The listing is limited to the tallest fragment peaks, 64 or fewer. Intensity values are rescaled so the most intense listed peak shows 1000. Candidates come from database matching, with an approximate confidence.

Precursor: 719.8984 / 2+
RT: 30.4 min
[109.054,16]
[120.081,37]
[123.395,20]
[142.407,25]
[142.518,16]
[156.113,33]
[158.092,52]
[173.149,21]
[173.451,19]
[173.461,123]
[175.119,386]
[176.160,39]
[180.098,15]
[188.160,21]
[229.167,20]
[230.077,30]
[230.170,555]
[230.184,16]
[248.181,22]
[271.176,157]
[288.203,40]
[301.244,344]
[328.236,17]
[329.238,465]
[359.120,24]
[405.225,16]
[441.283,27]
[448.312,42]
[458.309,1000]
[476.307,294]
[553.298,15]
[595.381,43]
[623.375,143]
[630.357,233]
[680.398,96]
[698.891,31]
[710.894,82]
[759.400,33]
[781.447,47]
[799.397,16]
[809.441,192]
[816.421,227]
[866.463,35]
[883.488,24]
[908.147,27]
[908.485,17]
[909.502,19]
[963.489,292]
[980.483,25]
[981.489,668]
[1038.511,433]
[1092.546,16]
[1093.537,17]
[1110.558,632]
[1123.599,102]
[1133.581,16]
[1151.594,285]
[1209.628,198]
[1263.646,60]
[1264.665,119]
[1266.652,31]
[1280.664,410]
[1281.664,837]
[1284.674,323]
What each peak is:
immonium F 120.081
y1-NH3 158.092
y1 175.119
int. GDG 230.077
cleaved tag 230.170
y2-NH3 271.176
y2 288.203
a1 301.244
b1 329.238
int. GEGD 359.120
y4-NH3 441.283
a2 448.312
y4 458.309
b2 476.307
a3 595.381
b3 623.375
y6 630.357
b4 680.398
p-H2O²⁺ 710.894
y7 759.400
a5 781.447
y8-NH3 799.397
b5 809.441
y8 816.421
b6 866.463
y9 963.489
b7 981.489
b8 1038.511
y10-H2O 1092.546
y10-NH3 1093.537
y10 1110.558
a9 1123.599
b9-H2O 1133.581
b9 1151.594
Sequences that fit:
  (+229.16)-VFFGEGDGIIR (confidence 0.99)
Calculated monoisotopic mass: 1437.7819 Da; From protein: Aldehyde oxidase (AOX1, Q06278); Residues: 447-457; Taxon: Homo sapiens; Residues whose order the peaks leave open: none

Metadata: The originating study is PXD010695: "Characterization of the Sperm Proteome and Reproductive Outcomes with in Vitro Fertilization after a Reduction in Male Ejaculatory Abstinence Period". This one is from Homo sapiens. Sample details: material: sperm from semen; clinical group: normal. Digestion protease: trypsin. The spectra come from Orbitrap Fusion, and fragmentation was by HCD.